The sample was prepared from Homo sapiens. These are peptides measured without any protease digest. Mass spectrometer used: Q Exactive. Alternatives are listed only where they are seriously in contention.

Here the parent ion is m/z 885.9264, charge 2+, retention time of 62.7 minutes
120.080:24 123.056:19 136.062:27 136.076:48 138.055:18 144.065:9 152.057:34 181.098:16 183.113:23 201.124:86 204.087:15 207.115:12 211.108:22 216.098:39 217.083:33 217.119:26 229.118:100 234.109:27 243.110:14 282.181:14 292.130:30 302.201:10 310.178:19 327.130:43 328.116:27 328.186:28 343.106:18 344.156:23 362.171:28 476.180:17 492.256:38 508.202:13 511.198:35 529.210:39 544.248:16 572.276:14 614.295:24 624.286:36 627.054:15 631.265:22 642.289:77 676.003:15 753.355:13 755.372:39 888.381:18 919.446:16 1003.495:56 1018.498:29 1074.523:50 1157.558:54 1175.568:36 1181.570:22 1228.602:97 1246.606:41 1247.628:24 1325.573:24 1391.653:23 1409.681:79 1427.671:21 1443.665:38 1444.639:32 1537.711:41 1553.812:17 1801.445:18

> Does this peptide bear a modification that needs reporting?
None.

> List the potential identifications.
1. EVVFDYLHATAYQNT	very strong, 99%

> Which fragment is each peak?
229.118 b2, 1228.602 b11-H2O, 201.124 a2, 1409.681 b12, 1003.495 b8, 1157.558 b10-H2O, 1074.523 b9, 136.076 imm Y, 1537.711 b13, 1246.606 b11, 216.098 y2-H2O, 1443.665 y12, 1175.568 b10, 217.083 y2-NH3, 292.130 internal YQ, 1018.498 y9, 328.186 b3, 362.171 y3, 234.109 y2, 120.080 imm F, 344.156 y3-H2O, 1391.653 b12-H2O, 211.108 b2-H2O, 1181.570 y10, 310.178 b3-H2O, 888.381 y8-NH3, 243.110 internal QN, 572.276 b5-H2O, 508.202 y4-NH3, 753.355 b6

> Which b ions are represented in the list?
b2, b3, b6, b8, b9, b10, b11, b12 and b13.

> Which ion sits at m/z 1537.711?
m/z 1537.711 corresponds to b13, i.e. the first 13 residues (EVVFDYLHATAYQ), charge 1+.

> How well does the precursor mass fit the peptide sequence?
With a calculated m/z of 885.9203, the error comes to +6.9 ppm.

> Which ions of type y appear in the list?
y2, y3, y9, y10 and y12.